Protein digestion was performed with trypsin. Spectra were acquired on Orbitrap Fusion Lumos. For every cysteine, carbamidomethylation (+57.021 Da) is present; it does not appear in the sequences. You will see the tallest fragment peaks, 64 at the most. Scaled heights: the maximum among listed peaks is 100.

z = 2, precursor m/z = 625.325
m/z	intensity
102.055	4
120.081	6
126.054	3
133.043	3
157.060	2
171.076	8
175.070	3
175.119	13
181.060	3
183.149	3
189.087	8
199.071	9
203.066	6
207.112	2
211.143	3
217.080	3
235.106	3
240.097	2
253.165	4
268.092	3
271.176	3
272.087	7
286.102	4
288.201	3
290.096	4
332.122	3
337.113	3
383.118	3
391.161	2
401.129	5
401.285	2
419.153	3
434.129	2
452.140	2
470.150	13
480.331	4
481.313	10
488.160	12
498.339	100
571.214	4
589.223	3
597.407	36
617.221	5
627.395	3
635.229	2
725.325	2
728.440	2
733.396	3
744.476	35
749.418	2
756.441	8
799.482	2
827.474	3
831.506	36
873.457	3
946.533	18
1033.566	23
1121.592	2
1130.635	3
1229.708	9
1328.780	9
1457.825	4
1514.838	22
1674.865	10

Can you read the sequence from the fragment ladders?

Precursor at m/z 625.325 and 2+, hence neutral mass 1248.635 Da.

From the C-terminus, the y series, with water plus one proton (19.018) as its origin:
y1 175.119: +156.101 = R
y2 288.201: +113.082 = L/I
y3 401.285: +113.084 = L/I
y4 498.339: +97.054 = P
y5 597.407: +99.068 = V
y6 744.476: +147.069 = F
y7 831.506: +87.030 = S
y8 946.533: +115.027 = D
y9 1033.566: +87.033 = S
Last y ion to whole peptide (MH+): 216.08 = a gap that could be D + T, or E + S

These steps get as far as (216.08 Da)SDSFVPLLR, leaving the gaps open. L stands for leucine or isoleucine, which have the same mass.

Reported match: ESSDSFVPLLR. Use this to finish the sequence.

216.08: ES, 216.075 by calculation
The peptide's calculated mass is 1248.635 Da.

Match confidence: 99%
Fragment matches: 498.339 y(4); 597.407 y(5); 831.506 y(7); 744.476 y(6); 1033.566 y(9); 946.533 y(8); 175.119 y(1); 488.160 b(5)-H2O; 481.313 y(4)-NH3; 199.071 b(2)-H2O; 189.087 a(2); 272.087 internal SSD-H2O; 120.081 imm. F; 203.066 internal SD; 401.129 b(4)-H2O; 102.055 a(1); 290.096 internal SSD; 286.102 b(3)-H2O; 480.331 y(4)-H2O; 183.149 internal PL-CO; 217.080 b(2); 211.143 internal PL; 271.176 y(2)-NH3; 235.106 internal SF; 288.201 y(2); 175.070 internal SS; 635.229 b(6)-H2O; 207.112 internal SF-CO; 157.060 internal SS-H2O; 401.285 y(3)